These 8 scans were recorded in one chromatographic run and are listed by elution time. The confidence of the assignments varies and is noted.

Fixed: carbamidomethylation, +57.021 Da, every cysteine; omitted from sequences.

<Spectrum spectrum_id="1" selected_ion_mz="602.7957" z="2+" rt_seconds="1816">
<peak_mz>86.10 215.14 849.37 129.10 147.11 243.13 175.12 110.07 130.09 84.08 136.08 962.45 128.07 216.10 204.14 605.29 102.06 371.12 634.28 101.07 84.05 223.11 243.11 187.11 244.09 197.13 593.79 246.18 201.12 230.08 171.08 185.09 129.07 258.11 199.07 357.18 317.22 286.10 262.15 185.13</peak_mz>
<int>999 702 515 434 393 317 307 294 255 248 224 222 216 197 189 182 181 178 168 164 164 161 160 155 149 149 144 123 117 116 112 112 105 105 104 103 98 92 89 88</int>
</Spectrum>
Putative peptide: EIISQNEESR
Confidence: confident, 99%
Fragment matches:
ion	m/z
y1	175.12
y2	262.15
y5	634.28
y7	849.37
y8	962.45
b2	243.13
a1	102.06
a2	215.14
p-H2O^2	593.79
internal IS	201.12
internal SQ	216.10
internal QN	243.11
internal NE	244.09
E-H2O immonium	84.05
L/I immonium	86.10
Q immonium	101.07

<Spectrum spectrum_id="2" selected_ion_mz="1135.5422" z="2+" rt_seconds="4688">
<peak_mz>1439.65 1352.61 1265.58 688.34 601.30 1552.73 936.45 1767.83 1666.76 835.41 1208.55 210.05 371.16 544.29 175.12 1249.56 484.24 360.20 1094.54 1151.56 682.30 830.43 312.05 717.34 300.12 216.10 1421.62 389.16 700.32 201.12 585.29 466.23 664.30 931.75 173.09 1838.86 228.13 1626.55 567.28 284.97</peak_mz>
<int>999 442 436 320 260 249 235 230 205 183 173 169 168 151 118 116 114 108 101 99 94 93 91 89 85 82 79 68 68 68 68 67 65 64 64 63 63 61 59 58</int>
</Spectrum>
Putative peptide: LSETATNLSSGGGSATFSGPSGQR picked at isotope +1
Confidence: confident, 99%
Fragment matches:
ion	m/z
y1	175.12
y3	360.20
y5	544.29
y6	601.30
y7	688.34
y8	835.41
y9	936.45
y11	1094.54
y12	1151.56
y13	1208.55
y14	1265.58
y15	1352.61
y16	1439.65
y17	1552.73
y18	1666.76
y19	1767.83
y20	1838.86
b2	201.12
b7	717.34
b8	830.43
y16-H2O	1421.62
b5-H2O	484.24
b6-H2O	585.29
b7-NH3	700.32
internal TA	173.09
internal TN	216.10
internal NL	228.13
internal SETA	389.16

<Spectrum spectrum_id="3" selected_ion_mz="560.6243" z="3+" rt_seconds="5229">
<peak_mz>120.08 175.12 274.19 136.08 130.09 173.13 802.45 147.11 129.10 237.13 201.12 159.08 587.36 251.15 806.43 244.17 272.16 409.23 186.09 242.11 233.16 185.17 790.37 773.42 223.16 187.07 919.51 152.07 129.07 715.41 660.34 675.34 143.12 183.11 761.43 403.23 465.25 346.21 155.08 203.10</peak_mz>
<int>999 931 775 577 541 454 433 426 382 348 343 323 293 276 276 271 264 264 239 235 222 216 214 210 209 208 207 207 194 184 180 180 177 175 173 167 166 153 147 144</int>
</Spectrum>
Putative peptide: TTGITGLFVN(+0.98)EHPHR
Confidence: tentative, 55%
Other contenders: anything else [tentative, 45%]
Fragment matches:
ion	m/z
y1	175.12
y3	409.23
y5	675.34
y6	790.37
b2	203.10
b3-H2O	242.11
b8-H2O	773.42
internal TGI	272.16
F immonium	120.08

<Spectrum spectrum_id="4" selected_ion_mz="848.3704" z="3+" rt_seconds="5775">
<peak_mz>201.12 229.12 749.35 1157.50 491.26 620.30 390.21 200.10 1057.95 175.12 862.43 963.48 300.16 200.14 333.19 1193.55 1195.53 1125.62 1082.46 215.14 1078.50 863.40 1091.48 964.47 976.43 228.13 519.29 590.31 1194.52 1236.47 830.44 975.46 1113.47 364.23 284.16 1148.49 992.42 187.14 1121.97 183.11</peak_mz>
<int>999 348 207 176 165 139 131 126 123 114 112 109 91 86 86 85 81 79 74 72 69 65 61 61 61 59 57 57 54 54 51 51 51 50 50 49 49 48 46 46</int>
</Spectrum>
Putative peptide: DIAQYNRDDEEDDTLEETGWK picked at isotope +1
Confidence: confident, 99%
Fragment matches:
ion	m/z
y2	333.19
y3	390.21
y4	491.26
y5	620.30
y6	749.35
y7	862.43
y8	963.48
y9	1078.50
y10	1193.55
y16^2	976.43
y17^2	1057.95
y18^2	1121.97
y19^2	1157.50
b2	229.12
b3	300.16
b9	1091.48
y18-NH3^2	1113.47
y19-H2O^2	1148.49
a2	201.12
internal TL-CO	187.14
internal AQ	200.10
internal TL	215.14

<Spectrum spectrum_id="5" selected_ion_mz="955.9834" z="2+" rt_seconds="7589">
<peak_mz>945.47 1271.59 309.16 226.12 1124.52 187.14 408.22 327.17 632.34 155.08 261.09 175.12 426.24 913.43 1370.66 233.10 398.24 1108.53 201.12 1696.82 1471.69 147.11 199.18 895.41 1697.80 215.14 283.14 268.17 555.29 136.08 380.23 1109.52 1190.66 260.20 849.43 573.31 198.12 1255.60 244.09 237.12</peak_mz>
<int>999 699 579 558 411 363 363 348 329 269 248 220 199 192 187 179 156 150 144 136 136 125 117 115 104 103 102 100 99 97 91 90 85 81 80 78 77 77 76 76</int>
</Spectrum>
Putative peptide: unassigned

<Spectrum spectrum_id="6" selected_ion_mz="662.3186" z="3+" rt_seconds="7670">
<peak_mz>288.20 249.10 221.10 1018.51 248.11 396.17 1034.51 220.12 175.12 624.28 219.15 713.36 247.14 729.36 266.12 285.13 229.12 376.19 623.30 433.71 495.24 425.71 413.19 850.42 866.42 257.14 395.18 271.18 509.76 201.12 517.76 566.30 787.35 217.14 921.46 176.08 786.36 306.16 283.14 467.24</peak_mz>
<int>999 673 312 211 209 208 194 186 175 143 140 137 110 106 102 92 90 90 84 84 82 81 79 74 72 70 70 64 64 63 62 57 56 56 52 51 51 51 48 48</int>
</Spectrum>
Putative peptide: QHFVEYFP(+15.99)AHFYDLR
Confidence: leaning, 70%
Other contenders: anything else [doubtful, 30%]
Fragment matches:
ion	m/z
y1	175.12
y2	288.20
y4	566.30
y5	713.36
y6	850.42
y6^2	425.71
y7	921.46
y8	1034.51
y8^2	517.76
b2	266.12
b3	413.19
y2-NH3	271.18
b2-H2O	248.11
b2-NH3	249.10
b3-H2O	395.18
b3-NH3	396.17
b4-NH3	495.24
b5-H2O	623.30
b5-NH3	624.28
b6-H2O	786.36
b6-NH3	787.35
internal VE-CO	201.12
internal FV-CO	219.15
internal VE	229.12
internal FV	247.14
internal HF-CO	257.14
internal HF	285.13
internal FVE	376.19

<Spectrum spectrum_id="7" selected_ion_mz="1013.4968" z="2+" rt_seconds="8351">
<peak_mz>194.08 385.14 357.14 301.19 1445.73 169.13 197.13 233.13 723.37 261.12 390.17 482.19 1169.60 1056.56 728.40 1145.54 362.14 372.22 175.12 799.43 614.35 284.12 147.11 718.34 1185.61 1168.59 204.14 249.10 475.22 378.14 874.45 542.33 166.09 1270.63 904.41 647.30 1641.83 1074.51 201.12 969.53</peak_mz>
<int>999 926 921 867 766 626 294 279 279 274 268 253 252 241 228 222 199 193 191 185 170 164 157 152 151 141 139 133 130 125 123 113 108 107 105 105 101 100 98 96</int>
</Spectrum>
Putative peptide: VM(+15.99)DLIQ(+0.98)SAEFPELSAETK picked at isotope +1
Confidence: doubtful, 15%
Other contenders: FAPYYSEKVGEKM(+15.99)TFGR [doubtful, 15%]; anything else [leaning, 70%]
Fragment matches (best match):
ion	m/z
y1	147.11
y8	874.45
b3	362.14
b4	475.22

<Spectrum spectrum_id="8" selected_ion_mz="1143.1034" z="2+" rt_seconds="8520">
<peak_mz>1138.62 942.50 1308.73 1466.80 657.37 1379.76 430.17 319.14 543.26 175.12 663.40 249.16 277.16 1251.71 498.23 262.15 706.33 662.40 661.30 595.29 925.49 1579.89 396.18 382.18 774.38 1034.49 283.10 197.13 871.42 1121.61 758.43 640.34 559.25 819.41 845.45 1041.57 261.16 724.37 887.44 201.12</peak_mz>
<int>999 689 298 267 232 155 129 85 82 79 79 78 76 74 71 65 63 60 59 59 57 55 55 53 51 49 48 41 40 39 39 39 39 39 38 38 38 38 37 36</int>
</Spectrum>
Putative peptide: YLFNGQ(-17.03)LSAGLPVPSTPQGISR
Confidence: leaning, 65%
Other contenders: YLFN(-17.03)GQLSAGLPVPSTPQGISR [doubtful, 10%]; anything else [doubtful, 25%]
Too few site-determining ions to place the modification firmly.
Fragment matches (best match):
ion	m/z
y1	175.12
y2	262.15
y6	657.37
y8	845.45
y9	942.50
y10	1041.57
y11	1138.62
y12	1251.71
y13	1308.73
y14	1379.76
y15	1466.80
y16	1579.89
b2	277.16
b5	595.29
b6	706.33
b7	819.41
b10	1034.49
y6-NH3	640.34
y9-NH3	925.49
y11-NH3	1121.61
a2	249.16
internal PV	197.13
internal LS	201.12
internal LF	261.16
internal NGQ(-17.03)	283.10
internal FNG	319.14
internal FNGQ(-17.03)	430.17

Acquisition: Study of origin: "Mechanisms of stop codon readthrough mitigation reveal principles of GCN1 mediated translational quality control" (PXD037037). Species in the dataset: Caenorhabditis elegans and Homo sapiens. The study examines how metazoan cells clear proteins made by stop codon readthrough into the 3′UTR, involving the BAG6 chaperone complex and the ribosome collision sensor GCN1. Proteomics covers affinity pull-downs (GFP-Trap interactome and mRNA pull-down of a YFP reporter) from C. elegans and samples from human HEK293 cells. Enzymatic digestion was performed using trypsin. Fragmentation was carried out by HCD, with Q Exactive HF as the instrument.